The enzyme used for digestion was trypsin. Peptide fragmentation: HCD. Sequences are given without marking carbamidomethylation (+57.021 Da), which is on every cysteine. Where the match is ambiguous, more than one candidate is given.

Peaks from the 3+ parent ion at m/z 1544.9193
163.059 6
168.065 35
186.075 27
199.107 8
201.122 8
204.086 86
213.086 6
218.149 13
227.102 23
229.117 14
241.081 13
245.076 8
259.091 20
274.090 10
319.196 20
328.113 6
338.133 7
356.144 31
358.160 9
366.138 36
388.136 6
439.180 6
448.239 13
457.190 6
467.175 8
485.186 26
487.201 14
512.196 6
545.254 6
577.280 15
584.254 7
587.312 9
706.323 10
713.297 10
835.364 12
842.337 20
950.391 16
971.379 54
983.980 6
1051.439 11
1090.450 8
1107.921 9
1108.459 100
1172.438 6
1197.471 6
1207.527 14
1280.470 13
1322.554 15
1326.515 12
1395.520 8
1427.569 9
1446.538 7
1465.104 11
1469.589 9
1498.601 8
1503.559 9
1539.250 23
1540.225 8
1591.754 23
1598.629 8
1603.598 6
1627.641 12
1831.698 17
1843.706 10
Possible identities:
* VEEEPEEEPEETAEDTTEDTEQDEDEEM(+15.99)DVGTDEEEETAK - 0.99
Elemental formula: C182H274N42O97S
Intensity explained: 70%
Cleavages seen: 29 of 39
Fragment annotation: 199.11 = internal EP-CO, 201.12 = a2, 218.15 = y2, 227.10 = internal EP, 229.12 = b2, 241.08 = internal EE-H2O, 245.08 = internal ED, 259.09 = internal EE, 319.20 = y3, 338.13 = internal EEP-H2O, 356.14 = internal EEP, 358.16 = b3, 388.14 = internal EEE, 448.24 = y4, 457.19 = internal PEET, 485.19 = internal EEEP, 487.20 = b4, 577.28 = y5, 584.25 = b5, 706.32 = y6, 713.30 = b6, 835.36 = y7, 842.34 = b7, 950.39 = y8, 971.38 = b8, 1051.44 = y9, 1090.45 = y10-H2O, 1107.92 = y19^2, 1108.46 = y10, 1172.44 = y20^2, 1197.47 = b10, 1207.53 = y11, 1280.47 = y22^2, 1322.55 = y12, 1326.52 = b11, 1395.52 = y24^2, 1427.57 = b12, 1469.59 = y13, 1498.60 = b13, 1503.56 = y26^2, 1539.25 = parent-NH3^3, 1598.63 = y14, 1603.60 = y28^2, 1627.64 = b14, 1831.70 = y32^2, 1843.71 = b16